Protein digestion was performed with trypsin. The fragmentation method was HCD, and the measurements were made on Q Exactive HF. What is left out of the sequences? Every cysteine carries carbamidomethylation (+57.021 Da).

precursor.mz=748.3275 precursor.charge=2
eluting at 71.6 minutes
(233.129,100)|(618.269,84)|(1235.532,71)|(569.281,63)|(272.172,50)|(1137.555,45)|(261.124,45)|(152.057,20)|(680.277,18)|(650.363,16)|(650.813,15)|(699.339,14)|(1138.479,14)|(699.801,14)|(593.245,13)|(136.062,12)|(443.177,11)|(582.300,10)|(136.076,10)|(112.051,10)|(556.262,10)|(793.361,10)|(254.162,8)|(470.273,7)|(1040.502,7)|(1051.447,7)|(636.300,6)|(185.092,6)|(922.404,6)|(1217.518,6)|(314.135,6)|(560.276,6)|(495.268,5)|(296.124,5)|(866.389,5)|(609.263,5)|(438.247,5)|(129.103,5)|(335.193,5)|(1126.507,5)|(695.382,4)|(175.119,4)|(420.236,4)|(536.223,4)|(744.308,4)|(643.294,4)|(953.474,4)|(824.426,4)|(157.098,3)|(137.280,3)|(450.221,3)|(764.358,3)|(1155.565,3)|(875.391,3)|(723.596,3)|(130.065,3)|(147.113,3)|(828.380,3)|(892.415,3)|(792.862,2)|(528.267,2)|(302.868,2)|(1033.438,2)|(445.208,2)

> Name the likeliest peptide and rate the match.
PYPSEELSGPS[Phospho]PR
Match probability: 99%

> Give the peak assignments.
[(175.119, "y1"), (272.172, "y2"), (536.223, "y4"), (593.245, "y5"), (680.277, "y6"), (793.361, "y7"), (922.404, "y8"), (1051.447, "y9"), (1138.479, "y10"), (1235.532, "y11"), (618.269, "y11(2+)"), (699.801, "y12(2+)"), (261.124, "b2"), (445.208, "b4"), (254.162, "y2-18"), (438.247, "y4-98"), (495.268, "y5-98"), (582.300, "y6-98"), (695.382, "y7-98"), (824.426, "y8-98"), (953.474, "y9-98"), (1033.438, "y9-18"), (1040.502, "y10-98"), (1137.555, "y11-98"), (1217.518, "y11-18"), (569.281, "y11-98(2+)"), (609.263, "y11-18(2+)"), (650.813, "y12-98(2+)"), (1126.507, "b11-98"), (233.129, "a2"), (699.339, "p-98(2+)"), (157.098, "int PS-28"), (185.092, "int PS"), (296.124, "int PSE-18"), (314.135, "int PSE"), (443.177, "int PSEE"), (556.262, "int PSEEL"), (643.294, "int PSEELS"), (136.076, "imm Y")]